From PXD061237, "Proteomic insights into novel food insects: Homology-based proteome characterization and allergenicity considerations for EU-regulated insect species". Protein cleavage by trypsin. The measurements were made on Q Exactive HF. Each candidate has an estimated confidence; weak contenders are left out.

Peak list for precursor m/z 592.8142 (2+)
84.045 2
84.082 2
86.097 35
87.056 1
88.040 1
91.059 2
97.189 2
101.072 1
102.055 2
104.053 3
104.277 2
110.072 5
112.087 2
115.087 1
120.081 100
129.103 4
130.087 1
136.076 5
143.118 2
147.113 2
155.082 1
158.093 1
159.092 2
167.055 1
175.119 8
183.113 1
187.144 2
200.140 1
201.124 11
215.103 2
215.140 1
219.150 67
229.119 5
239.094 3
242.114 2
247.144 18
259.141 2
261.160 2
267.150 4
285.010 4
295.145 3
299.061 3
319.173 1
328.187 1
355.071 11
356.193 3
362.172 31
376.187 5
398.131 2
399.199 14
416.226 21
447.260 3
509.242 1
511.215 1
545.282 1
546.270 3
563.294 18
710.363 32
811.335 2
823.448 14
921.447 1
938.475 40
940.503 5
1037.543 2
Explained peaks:
* 175.119 = y1
* 319.173 = y3
* 416.226 = y4
* 563.294 = y5
* 710.363 = y6
* 823.448 = y7
* 938.475 = y8
* 1037.543 = y9
* 247.144 = b2
* 362.172 = b3
* 158.093 = y1-NH3
* 399.199 = y4-NH3
* 545.282 = y5-H2O
* 546.270 = y5-NH3
* 921.447 = y8-NH3
* 219.150 = a2
* 155.082 = internal PG
* 201.124 = internal DI-CO
* 215.103 = internal VD
* 229.119 = internal DI
* 242.114 = internal PGS
* 261.160 = internal IF
* 267.150 = internal FF-CO
* 295.145 = internal FF
* 328.187 = internal VDI
* 376.187 = internal DIF
* 86.097 = immonium L/I
* 88.040 = immonium D
* 112.087 = immonium R-NH3
* 120.081 = immonium F
Assignment: FVDIFFPGSR (confident)
Mods: none | Chemical formula: C58H81N13O14 | Precursor error: +9.5 ppm | Intensity explained: 83% | Bonds covered: 8 of 9 | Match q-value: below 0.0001 | Precursor neutral mass: 1183.614 Da